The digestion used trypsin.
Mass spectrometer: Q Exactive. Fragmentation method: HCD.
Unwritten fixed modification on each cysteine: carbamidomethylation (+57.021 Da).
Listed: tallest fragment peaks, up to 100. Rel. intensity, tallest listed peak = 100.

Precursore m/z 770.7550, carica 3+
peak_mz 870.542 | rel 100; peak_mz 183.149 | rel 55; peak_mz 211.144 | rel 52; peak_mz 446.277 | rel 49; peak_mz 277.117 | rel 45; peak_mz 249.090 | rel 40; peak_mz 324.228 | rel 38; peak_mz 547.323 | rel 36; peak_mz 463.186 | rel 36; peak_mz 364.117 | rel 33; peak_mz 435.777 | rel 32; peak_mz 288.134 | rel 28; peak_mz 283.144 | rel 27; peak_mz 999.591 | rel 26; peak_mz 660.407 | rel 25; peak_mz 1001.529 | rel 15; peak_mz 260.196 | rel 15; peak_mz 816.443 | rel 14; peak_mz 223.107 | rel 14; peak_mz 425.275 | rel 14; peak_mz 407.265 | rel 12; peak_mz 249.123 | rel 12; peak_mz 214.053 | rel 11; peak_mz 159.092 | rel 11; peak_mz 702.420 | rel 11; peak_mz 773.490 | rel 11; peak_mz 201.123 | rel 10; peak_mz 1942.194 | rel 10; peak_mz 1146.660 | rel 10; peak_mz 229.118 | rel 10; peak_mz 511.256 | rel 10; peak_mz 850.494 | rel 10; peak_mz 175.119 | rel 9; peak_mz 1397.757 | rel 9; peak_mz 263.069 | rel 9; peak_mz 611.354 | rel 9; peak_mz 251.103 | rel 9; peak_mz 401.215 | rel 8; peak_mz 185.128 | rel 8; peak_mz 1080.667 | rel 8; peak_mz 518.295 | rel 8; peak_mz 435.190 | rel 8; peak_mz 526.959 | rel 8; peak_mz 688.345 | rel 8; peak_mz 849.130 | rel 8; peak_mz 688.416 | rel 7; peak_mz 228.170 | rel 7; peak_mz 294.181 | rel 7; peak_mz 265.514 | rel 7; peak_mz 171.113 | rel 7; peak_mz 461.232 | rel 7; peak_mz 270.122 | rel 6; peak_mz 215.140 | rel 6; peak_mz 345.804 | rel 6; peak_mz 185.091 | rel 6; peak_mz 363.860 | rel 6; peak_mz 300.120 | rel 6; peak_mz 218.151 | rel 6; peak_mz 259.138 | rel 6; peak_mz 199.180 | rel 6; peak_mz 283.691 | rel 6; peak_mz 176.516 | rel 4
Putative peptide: TM[Oxidation]DVKPLLSYFEPLLTWLK
Probability: 99%
Alternative assignments: n/a
Modified residues: oxidation on M2; Chemical formula: C111H172N22O29S; Calculated monoisotopic mass: 2309.2381 Da; Order not fixed by the main ion series: T1-M2, K5-L7, L8-S9, L18-K19
Assignments:
y2	260.196
y3	446.277
y4	547.323
y5	660.407
y6	773.490
y7	870.542
y7++	435.777
y8	999.591
y9	1146.660
b2	249.090
b3	364.117
b4	463.186
b7++	401.215
b9	1001.529
b2-CH4SO	185.091
b3-CH4SO	300.120
a4	435.190
int. PL-CO	183.149
int. LS	201.123
int. PL	211.144
int. LT	215.140
int. SY-CO	223.107
int. VK	228.170
int. FE-CO	249.123
int. SY	251.103
int. M[Oxidation]D	263.069
int. TW-H2O	270.122
int. FE	277.117
int. TW	288.134
int. PLL	324.228
int. PLLT	425.275
int. LSYF	511.256
int. PLLTW	611.354
imm(W)	159.092